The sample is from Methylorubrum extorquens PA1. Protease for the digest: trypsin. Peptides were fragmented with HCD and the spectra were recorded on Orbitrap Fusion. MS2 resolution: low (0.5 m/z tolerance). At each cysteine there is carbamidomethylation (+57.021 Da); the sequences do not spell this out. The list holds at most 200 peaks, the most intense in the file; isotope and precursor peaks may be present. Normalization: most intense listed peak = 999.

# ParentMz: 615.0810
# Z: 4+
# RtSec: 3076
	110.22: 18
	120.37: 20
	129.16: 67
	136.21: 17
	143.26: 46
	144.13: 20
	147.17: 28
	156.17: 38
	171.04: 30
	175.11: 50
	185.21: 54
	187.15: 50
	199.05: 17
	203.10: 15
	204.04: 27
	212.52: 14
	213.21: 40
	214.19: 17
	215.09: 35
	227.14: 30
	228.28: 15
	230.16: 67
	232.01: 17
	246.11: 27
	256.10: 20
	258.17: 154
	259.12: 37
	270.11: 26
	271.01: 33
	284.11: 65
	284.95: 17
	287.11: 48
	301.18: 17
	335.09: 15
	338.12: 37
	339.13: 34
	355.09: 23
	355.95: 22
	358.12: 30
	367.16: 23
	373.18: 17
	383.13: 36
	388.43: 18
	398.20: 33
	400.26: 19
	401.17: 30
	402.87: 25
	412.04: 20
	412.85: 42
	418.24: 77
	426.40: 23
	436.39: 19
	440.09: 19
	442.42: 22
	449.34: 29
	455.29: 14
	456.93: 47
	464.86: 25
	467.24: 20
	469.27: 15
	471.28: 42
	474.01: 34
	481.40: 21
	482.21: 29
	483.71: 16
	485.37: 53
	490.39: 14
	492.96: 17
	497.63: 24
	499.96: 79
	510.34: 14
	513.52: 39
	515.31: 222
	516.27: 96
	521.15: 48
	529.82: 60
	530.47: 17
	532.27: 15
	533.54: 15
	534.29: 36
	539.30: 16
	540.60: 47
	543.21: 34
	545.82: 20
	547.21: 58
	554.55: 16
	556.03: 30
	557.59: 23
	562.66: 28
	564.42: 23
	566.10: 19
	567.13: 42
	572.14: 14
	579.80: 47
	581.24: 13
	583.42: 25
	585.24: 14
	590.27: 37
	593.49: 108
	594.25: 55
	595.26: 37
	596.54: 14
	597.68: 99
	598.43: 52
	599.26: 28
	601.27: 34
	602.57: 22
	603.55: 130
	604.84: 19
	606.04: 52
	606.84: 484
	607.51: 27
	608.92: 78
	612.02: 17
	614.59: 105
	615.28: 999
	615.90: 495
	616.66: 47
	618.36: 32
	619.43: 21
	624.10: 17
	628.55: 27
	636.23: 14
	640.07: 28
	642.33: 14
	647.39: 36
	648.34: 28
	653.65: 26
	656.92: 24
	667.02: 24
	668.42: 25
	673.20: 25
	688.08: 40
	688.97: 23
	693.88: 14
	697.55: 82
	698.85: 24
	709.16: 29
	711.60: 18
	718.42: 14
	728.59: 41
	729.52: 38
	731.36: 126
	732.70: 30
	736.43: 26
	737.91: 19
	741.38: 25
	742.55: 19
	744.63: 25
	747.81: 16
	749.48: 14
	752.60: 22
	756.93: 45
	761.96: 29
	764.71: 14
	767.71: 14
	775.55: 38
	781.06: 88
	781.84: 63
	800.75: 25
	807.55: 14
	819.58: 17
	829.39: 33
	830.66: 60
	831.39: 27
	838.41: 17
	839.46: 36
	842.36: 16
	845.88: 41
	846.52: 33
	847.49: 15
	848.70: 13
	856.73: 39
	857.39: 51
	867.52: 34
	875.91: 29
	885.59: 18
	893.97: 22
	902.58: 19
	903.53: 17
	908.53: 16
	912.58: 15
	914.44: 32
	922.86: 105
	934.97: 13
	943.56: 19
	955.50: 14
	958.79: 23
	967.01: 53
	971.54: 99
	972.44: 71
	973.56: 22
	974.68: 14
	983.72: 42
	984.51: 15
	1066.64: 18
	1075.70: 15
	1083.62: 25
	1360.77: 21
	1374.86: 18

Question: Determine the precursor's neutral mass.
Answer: The neutral mass is 2456.295 Da, from (m/z − 1.00728) × 4.

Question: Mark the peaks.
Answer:
143.26 → a2
171.04 → b2
175.11 → y1
230.16 → a3
258.17 → b3
373.18 → b4
418.24 → y4
510.34 → b5
515.31 → y5
516.27 → y5 iso1
521.15 → b15^3
647.39 → b6
688.08 → b13-H2O^2
781.06 → b15^2
857.39 → b8
922.86 → b18^2

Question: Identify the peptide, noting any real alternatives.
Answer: GLSDHHPIVVHLSPAPEGVPSVGR
How sure: very strong

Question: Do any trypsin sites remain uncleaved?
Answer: No.

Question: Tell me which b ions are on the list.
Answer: b2, b3, b4, b5, b6, b8, b15 and b18.